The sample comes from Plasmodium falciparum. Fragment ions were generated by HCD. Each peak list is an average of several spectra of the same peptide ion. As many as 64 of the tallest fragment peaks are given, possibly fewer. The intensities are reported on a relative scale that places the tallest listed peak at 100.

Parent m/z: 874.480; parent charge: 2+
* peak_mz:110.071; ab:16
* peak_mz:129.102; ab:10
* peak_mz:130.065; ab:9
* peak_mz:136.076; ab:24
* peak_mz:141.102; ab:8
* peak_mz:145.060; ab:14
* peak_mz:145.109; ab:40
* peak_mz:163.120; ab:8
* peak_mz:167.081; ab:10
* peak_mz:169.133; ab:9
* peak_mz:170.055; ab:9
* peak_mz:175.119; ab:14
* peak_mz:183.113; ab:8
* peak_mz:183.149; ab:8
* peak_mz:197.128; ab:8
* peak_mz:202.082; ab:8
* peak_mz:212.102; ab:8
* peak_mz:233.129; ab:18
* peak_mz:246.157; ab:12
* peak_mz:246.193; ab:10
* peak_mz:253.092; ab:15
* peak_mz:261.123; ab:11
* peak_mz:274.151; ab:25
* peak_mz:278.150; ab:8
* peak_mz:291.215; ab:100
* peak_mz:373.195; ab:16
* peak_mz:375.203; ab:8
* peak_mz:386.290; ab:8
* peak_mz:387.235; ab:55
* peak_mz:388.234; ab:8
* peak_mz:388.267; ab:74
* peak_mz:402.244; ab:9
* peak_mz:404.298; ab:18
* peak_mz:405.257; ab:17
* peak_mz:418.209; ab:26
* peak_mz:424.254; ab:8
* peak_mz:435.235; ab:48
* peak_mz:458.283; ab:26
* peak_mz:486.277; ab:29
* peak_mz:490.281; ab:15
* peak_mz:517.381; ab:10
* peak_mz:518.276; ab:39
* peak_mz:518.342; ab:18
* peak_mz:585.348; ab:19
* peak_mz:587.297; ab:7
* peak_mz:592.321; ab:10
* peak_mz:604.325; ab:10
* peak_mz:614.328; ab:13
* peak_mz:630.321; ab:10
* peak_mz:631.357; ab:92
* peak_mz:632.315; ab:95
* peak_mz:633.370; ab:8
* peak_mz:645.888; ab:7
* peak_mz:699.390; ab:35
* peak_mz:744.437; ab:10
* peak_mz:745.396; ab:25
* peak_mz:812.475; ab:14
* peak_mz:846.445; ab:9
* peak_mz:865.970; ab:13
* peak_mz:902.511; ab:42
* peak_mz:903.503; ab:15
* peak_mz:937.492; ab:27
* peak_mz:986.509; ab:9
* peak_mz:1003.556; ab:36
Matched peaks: {"y1": 175.119, "y3": 435.235, "y5": 631.357, "y6": 744.437, "y8": 902.511, "y9": 1003.556, "b1": 274.151, "b2": 387.235, "b3": 518.276, "b4": 632.315, "b5": 745.396, "b6": 846.445, "y3-NH3": 418.209, "b8-H2O": 986.509, "a1": 246.157, "a3": 490.281, "a4": 604.325, "parent-NH3++": 865.970, "int PV-CO": 169.133, "int PV": 197.128, "int PY-CO": 233.129, "int PY": 261.123, "imm. Y": 136.076, "tag ion": 145.109, "b2 13C": 388.234, "y8 13C": 903.503}
ID: (+144.10)-ELMNLTGTIPVPYR (prob. 0.99)
Formula: C76[13C]3H130N19[15N]O22S
Calculated monoisotopic mass: 1746.9460 Da
Matched intensity: 53%
Residues whose order the peaks leave open: G7-T8, P10-V11, P12-Y13